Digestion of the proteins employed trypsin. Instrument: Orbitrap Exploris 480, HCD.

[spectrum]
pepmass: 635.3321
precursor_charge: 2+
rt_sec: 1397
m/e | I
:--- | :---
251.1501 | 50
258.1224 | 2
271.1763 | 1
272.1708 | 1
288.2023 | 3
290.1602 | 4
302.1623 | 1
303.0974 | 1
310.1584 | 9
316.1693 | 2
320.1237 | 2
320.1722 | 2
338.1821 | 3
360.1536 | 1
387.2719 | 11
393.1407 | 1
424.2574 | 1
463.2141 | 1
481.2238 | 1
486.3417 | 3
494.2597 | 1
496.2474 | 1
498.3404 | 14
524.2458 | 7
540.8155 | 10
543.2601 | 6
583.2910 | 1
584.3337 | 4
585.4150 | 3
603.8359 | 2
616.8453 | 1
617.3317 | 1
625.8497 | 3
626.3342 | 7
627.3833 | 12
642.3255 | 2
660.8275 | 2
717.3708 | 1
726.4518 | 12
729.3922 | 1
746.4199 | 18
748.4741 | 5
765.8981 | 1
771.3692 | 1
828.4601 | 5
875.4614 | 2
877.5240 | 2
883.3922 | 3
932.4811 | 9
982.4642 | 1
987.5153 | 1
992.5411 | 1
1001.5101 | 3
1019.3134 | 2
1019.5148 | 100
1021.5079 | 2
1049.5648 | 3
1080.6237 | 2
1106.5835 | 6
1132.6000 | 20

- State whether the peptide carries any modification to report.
  No.

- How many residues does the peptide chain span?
  11 residues.

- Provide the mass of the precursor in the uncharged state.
  Taking the proton mass 1.00728 off the m/z and then multiplying by 2 gives 1268.650 Da.

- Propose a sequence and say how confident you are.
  {"HISGEPFDVLR": 0.99}

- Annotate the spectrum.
    251.1501 b2
  271.1763 y2-NH3
  288.2023 y2
  320.1722 b3-H2O
  338.1821 b3
  360.1536 internal-PFD
  387.2719 y3
  496.2474 a5
  524.2458 b5
  729.3922 y6-NH3
  746.4199 y6
  875.4614 y7
  883.3922 b8
  932.4811 y8
  982.4642 b9
  1001.5101 y9-H2O
  1019.5148 y9
  1132.6000 y10

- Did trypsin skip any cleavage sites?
  No, none.

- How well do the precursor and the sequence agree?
  Using the theoretical m/z of 635.3329, one obtains an error of -1.3 ppm.